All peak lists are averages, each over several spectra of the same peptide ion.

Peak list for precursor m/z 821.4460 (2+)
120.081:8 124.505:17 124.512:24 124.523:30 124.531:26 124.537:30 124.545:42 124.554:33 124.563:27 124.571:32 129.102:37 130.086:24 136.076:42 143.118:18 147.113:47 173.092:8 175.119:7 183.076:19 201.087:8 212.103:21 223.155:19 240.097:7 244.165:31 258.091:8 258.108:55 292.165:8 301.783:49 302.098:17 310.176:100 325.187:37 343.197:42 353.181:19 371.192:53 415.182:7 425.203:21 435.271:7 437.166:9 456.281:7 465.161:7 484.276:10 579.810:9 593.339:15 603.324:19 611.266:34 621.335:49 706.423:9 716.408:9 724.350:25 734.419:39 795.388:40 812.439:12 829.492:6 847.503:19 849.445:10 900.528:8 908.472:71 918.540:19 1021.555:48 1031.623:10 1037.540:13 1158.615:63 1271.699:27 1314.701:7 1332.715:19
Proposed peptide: EAGIIHILALGEDYK
Conf.: 0.99
Elemental formula: C75H120N18O23
Explained intensity: 69%
Backbone bonds with an ion: 12 of 14
Residues the ladder does not order: E1-A2, G11-E12
Peak identities: 129.102 (y1-H2O) | 130.086 (y1-NH3) | 136.076 (Y immonium) | 147.113 (y1) | 173.092 (a2) | 183.076 (b2-H2O) | 201.087 (b2) | 240.097 (b3-H2O) | 258.108 (b3) | 292.165 (y2-H2O) | 302.098 (internal GED) | 310.176 (y2) | 343.197 (a4) | 353.181 (b4-H2O) | 371.192 (b4) | 415.182 (internal LGED) | 425.203 (y3) | 435.271 (internal HILA) | 456.281 (a5) | 465.161 (internal GEDY) | 484.276 (b5) | 579.810 (y10(2+)) | 593.339 (a6) | 603.324 (b6-H2O) | 611.266 (y5) | 621.335 (b6) | 706.423 (a7) | 716.408 (b7-H2O) | 724.350 (y6) | 734.419 (b7) | 795.388 (y7) | 812.439 (prec-H2O(2+)) | 829.492 (b8-H2O) | 847.503 (b8) | 900.528 (b9-H2O) | 908.472 (y8) | 918.540 (b9) | 1021.555 (y9) | 1031.623 (b10) | 1158.615 (y10) | 1271.699 (y11) | 1314.701 (b13-H2O) | 1332.715 (b13)

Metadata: The sample originates from Escherichia coli. Ion dissociation was performed by HCD.